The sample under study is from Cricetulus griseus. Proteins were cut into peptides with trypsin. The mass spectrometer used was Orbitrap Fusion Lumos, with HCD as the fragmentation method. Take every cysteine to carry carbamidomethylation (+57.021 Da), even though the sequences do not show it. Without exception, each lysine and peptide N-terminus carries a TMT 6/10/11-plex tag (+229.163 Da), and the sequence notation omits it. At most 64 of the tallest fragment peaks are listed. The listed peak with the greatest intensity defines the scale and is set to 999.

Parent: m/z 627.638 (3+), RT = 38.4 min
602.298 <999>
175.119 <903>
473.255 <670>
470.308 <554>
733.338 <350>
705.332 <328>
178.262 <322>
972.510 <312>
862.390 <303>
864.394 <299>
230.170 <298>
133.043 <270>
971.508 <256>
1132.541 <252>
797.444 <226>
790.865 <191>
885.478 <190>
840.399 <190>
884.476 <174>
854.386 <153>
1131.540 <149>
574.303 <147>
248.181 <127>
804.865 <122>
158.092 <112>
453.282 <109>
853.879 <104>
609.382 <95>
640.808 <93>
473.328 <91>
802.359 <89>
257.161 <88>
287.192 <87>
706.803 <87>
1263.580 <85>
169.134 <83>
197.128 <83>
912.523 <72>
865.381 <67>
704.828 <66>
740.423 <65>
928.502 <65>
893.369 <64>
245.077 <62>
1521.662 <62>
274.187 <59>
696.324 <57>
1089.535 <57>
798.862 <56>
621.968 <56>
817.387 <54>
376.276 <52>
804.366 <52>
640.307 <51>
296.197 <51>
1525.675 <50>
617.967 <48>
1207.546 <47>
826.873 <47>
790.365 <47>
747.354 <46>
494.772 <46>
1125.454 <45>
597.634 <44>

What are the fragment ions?
immonium C(cam) at 133.043; y1-NH3 at 158.092; PV-CO internal at 169.134; y1 at 175.119; PV internal at 197.128; intact tag at 230.170; DE internal at 245.077; y2-NH3 at 257.161; y2 at 274.187; b1 at 287.192; PVV internal at 296.197; y4-NH3 at 453.282; y4 at 470.308; b3 at 473.255; y9^2 at 494.772; a4 at 574.303; b4 at 602.298; y5-NH3 at 609.382; precursor-NH3^3 at 621.968; y11^2 at 640.307; y12^2 at 704.828; b5 at 733.338; y6-NH3 at 740.423; y7-NH3 at 797.444; b13^2 at 804.366; y8-NH3 at 884.476; y8-NH3 13C at 885.478; b6 at 893.369; y9-NH3 at 971.508; y9-NH3 13C at 972.510; y10-NH3 at 1131.540

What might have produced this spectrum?
#1 GADEMCSSGMRPVVR, 0.99

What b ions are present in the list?
b1, b3, b4, b5, b6 and b13.

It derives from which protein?
Dual E2 ubiquitin-conjugating enzyme/E3 ubiquitin-protein ligase BIRC6 (Birc6, A0A9J7GBH6), residues 1242 to 1256.